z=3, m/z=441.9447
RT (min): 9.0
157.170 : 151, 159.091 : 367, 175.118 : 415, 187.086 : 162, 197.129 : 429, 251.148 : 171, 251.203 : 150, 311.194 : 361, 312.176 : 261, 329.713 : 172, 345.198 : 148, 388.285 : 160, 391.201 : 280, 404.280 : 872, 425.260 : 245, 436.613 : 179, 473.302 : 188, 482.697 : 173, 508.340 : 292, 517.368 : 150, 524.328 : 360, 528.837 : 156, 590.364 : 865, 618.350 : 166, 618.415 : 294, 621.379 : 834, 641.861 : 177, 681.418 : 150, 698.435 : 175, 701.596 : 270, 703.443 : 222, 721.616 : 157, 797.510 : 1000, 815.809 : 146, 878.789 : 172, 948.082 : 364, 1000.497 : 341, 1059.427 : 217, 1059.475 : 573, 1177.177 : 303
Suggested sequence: [TMTpro]-VWLPVLHR (99%)
PTMs: a TMTpro tag on the N-terminus
Molecular formula: C58[13C]7H103N15[15N]2O12
Precursor mass error: -1.9 ppm
Explained intensity: 39%
Observed mass: 1322.812 Da
Residues whose order the peaks leave open: none
Ions assigned: 175.12 (y1), 312.18 (y2), 425.26 (y3), 524.33 (y4), 621.38 (y5), 311.19 (y5(2+)), 404.28 (b1), 590.36 (b2), 703.44 (b3), 159.09 (W immonium)

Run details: The sample analysed here came from Homo sapiens. Urea lysis, LysC/trypsin digestion, HLB desalting, TMT labelling with a pooled internal standard per batch, high-pH reversed-phase offline fractionation, nano C18 180-min gradient, data-dependent HCD MS/MS on Orbitrap Astral. Experimental condition: run type: fraction series; material: spinal cord tissue; extract: high-pH reversed-phase peptide fraction; fraction: 43. Cleaved with trypsin. Spectra were acquired by HCD fragmentation; the instrument was Orbitrap Astral.